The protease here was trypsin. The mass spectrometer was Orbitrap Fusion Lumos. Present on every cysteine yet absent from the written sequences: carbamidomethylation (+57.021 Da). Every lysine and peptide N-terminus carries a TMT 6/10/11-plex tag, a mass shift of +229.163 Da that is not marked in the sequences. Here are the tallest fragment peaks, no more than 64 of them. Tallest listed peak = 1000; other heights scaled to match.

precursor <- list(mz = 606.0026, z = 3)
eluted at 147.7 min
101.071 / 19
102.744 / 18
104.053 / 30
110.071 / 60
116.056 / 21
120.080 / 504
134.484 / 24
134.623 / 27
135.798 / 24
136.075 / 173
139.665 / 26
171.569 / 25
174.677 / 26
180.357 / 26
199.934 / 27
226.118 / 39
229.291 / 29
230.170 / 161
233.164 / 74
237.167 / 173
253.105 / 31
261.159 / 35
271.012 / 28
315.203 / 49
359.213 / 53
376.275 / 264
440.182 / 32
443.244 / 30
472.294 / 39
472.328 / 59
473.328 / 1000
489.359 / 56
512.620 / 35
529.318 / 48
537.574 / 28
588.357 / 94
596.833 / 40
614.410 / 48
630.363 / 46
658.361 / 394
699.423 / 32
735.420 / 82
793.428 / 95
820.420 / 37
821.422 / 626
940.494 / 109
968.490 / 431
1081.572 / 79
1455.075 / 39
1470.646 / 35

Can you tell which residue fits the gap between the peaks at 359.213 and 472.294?
The residue mass of leucine or isoleucine (L/I) is 113.084, which matches the gap of 113.081.

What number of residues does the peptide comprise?
It contains 11 residues.

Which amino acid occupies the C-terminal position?
Lysine (K)

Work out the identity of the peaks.
y(1) +K at 376.275, y(2) +P at 473.328, y(2)^2 at 237.167, y(3) +D at 588.357, y(4) +F at 735.420, b(1) +E at 359.213, b(2) +L at 472.294, b(3) +G at 529.318, b(4) +E at 658.361, b(5) +Y at 821.422, b(6) +F at 968.490, b(7) +L at 1081.572, a(4) at 630.363, a(5) at 793.428, a(6) at 940.494, int(FL-CO) at 233.164, int(FL) at 261.159, int(EYF) at 440.182, imm F at 120.080, imm Y at 136.075, cleaved tag at 230.170

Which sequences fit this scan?
ELGEYFLFDPK
Probability correct: 0.99

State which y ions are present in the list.
y1, y2, y3 and y4.

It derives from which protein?
Diaphanous related formin 1 (DIAPH1, A0ABI8AE15), residues 1135 to 1145.

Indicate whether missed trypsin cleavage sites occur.
No missed sites.